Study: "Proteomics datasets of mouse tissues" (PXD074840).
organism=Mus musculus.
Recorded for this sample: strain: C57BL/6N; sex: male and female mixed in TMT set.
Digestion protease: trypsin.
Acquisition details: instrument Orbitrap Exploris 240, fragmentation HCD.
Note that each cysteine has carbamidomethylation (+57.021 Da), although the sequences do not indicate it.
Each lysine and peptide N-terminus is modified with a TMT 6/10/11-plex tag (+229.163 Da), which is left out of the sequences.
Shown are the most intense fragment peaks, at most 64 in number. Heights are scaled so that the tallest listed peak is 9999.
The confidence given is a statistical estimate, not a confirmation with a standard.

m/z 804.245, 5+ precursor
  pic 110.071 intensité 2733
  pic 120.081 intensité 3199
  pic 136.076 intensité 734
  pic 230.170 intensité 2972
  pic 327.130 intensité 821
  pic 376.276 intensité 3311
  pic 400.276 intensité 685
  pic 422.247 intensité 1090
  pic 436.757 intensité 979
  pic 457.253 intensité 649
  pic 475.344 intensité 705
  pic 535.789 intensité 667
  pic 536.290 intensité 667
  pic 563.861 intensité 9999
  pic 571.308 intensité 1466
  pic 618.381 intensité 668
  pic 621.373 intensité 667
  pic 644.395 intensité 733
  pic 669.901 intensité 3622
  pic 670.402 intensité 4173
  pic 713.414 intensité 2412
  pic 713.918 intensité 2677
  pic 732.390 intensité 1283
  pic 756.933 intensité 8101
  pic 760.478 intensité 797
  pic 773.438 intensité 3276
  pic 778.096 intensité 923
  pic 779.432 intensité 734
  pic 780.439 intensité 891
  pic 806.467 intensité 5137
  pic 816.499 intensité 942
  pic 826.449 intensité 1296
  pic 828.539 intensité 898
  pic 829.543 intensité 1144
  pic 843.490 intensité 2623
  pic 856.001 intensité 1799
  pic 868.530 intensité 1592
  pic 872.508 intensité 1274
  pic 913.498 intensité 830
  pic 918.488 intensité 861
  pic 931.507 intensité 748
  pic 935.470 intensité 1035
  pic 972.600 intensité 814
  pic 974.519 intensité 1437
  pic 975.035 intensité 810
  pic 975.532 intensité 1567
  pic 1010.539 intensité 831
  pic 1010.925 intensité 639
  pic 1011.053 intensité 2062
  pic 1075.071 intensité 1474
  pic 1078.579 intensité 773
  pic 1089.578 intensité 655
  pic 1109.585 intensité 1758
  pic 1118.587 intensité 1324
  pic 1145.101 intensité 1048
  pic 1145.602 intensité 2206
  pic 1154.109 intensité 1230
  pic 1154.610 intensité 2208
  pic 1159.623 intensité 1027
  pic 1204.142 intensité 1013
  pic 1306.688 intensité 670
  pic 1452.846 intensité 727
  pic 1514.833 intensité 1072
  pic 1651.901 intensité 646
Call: IGPFEVESALIEHPSIAESAVVSSPDPIRGEVVK [0.99]
PTMs: only the fixed ones; Matched intensity: 71%; Bond coverage: 21 of 33; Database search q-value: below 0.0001; Order not fixed by the main ion series: I1-G2, P3-F4, E7-A9, L10-E12, P14-S15, A17-E18, P27-R29, G30-V32
Matched peaks: immonium H = 110.071, immonium F = 120.081, whole tag = 230.170, y1+ = 376.276, b2+ = 400.276, y2+ = 475.344, y8++ = 563.861, y9++ = 621.373, b4+ = 644.395, y10++ = 669.901, y10++ isotope = 670.402, y11++ = 713.414, y11++ isotope = 713.918, y12++ = 756.933, y5+ = 760.478, b5+ = 773.438, y13++ = 806.467, b13++ = 826.449, y14++ = 856.001, b6+ = 872.508, b15++ = 918.488, b16++ = 975.035, b16++ isotope = 975.532, b18++ = 1075.071, b19-H2O++ = 1109.585, b19++ = 1118.587, b20-H2O++ = 1145.101, b20-H2O++ isotope = 1145.602, b20++ = 1154.109, b20++ isotope = 1154.610, b9+ = 1159.623, b12+ = 1514.833, b13+ = 1651.901